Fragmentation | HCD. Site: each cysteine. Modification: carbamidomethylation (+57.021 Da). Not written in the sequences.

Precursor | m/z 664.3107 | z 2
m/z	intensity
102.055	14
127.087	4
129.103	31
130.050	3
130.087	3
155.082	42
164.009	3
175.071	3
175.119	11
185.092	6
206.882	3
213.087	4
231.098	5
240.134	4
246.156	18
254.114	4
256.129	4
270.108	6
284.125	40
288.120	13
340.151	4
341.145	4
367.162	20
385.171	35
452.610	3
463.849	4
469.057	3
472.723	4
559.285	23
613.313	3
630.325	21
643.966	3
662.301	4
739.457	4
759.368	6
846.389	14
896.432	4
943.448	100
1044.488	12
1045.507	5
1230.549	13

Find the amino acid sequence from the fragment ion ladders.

With a charge of 2+, the precursor at m/z 664.3107 amounts to 1326.607 Da as a neutral molecule.

y series, C-terminal end first, starting from the mass of water plus a proton (19.018):
y1 175.119: +156.101 = R
y2 246.156: +71.037 = A
y ion 559.285: +313.129 = a stretch that the mass alone does not identify
y ion 630.325: +71.040 = A
y ion 759.368: +129.043 = E
y ion 846.389: +87.021 = S
y ion 943.448: +97.059 = P
y ion 1044.488: +101.040 = T
y ion 1230.549: +186.061 = perhaps W, or A + D, or E + G (order unknown)
Gap between the last y ion and the whole peptide (MH+): 97.07 = P

From a start of one proton (1.007), the b ions read from the N-terminal end:
b2 155.082: +154.075 = perhaps G + P (order unknown)
b3 284.125: +129.043 = E
b4 385.171: +101.046 = T

Given the precursor mass, the b ion at 155.082 and the y ion at 1230.549 break bonds that are 57.01 apart: G

These singly charged ions give only part of the sequence: PGETPSEA{313.129}AR.

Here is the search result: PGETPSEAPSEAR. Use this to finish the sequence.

The gap of 313.129 is PSE, calculated 313.127.
Peptide mass: 1326.605 Da (calculated).

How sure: secure, 99%
Peak labels: imm E = 102.055 | a2 = 127.087 | b2 = 155.082 | y1 = 175.119 | int PS = 185.092 | int ET-H2O = 213.087 | int ET = 231.098 | y2 = 246.156 | a3 = 256.129 | int GET-H2O = 270.108 | b3 = 284.125 | int GET = 288.120 | b4-H2O = 367.162 | b4 = 385.171 | y5 = 559.285 | y6 = 630.325 | y7 = 759.368 | y8 = 846.389 | y9 = 943.448 | y10 = 1044.488 | y12 = 1230.549